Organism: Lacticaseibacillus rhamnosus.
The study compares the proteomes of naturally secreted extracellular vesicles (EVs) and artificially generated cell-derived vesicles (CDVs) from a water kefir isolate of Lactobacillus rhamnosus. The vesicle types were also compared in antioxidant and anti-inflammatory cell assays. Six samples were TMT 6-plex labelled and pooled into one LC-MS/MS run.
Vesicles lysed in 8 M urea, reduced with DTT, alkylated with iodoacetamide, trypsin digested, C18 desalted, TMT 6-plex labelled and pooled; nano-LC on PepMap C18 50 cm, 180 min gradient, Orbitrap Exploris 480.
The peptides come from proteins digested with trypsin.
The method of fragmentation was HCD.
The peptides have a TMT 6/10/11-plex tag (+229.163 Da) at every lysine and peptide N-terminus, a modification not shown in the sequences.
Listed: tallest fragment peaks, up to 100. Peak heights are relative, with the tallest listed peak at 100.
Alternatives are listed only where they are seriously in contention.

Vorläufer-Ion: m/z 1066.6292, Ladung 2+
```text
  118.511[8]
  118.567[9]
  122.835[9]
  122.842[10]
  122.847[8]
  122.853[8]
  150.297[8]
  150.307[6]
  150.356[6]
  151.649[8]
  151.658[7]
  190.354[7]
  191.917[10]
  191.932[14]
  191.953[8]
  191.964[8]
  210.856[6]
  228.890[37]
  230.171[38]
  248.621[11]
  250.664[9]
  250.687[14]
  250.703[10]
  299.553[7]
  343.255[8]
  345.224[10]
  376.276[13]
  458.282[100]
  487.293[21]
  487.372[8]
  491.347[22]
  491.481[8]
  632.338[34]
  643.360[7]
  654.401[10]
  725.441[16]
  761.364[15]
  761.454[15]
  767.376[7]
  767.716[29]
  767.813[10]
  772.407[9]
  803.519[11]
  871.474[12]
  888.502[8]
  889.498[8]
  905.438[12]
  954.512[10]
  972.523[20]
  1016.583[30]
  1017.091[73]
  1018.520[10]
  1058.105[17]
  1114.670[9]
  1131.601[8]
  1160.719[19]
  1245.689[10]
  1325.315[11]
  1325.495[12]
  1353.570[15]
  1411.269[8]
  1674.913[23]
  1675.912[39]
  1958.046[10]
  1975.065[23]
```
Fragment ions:
376.276	y1 +K
803.519	y5
1160.719	y8 +PFL
343.255	b1 +I
458.282	b2 +D
643.360	b4 +GQ
772.407	b5 +E
871.474	b6 +V
972.523	b7 +T
954.512	b7-H2O
1058.105	precursor-NH3^2
230.171	cleaved tag
Rank 1: IDGQEVTPFLNSLLK, 50%; IDGQEVTPFLNSLIK, 50%
Leucine and isoleucine cannot be told apart here.